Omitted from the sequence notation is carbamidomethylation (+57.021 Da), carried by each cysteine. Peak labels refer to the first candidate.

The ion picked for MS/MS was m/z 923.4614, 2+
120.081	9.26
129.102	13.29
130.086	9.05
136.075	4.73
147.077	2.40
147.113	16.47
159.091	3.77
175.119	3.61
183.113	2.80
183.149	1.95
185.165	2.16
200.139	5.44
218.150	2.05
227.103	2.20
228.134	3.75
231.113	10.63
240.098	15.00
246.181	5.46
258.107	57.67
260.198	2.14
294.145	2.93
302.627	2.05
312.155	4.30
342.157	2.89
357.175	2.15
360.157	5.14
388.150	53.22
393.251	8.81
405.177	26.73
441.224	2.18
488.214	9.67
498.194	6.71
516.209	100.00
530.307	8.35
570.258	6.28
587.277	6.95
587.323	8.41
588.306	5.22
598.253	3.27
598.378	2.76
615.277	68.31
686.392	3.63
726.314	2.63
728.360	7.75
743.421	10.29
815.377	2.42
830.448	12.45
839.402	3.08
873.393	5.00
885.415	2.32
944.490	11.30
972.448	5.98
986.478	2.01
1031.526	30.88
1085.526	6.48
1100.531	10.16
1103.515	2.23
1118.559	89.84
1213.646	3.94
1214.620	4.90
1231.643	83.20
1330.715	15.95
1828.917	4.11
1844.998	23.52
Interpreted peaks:
516.209,b4
1118.559,y11
1231.643,y12
615.277,b5
258.107,internal EQ
388.150,b3
1031.526,y10
405.177,internal FEQ
147.113,y1
1330.715,y13
240.098,internal EQ-H2O
129.102,y1-H2O
830.448,y8
944.490,y9
231.113,a2
743.421,y7
488.214,a4
120.081,Imm-F
130.086,y1-NH3
393.251,y3
587.323,y5
530.307,y4
728.360,b6
498.194,b4-H2O
246.181,y2
200.139,internal QV-CO
360.157,a3
1214.620,y12-NH3
228.134,internal QV
686.392,y6
598.253,b5-NH3
342.157,internal GHF
441.224,internal VGHF
357.175,internal EQV
Match: [Gln->pyro-Glu]-QFEQVLSSNSGVGHFVK (99%)
Modifications: cyclisation to pyroglutamate on the N-terminus | Mass error: +1.4 ppm | Intensity explained: 85% | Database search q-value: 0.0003 | Source protein: Dienelactone hydrolase domain-containing protein (LOC100844464, I1HJN3) | Species: Brachypodium distachyon | Neutral mass: 1844.908 Da | Residues whose order the peaks leave open: Q1-E3

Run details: Material from Brachypodium distachyon was analysed. Sample details: material: leaf; health: healthy; extract: co-immunoprecipitation eluate, in-gel trypsin digest. The peptides result from digestion with trypsin. Acquired on Q Exactive HF. Where isotope peaks gave a fragment's charge, it was converted to its singly charged m/z.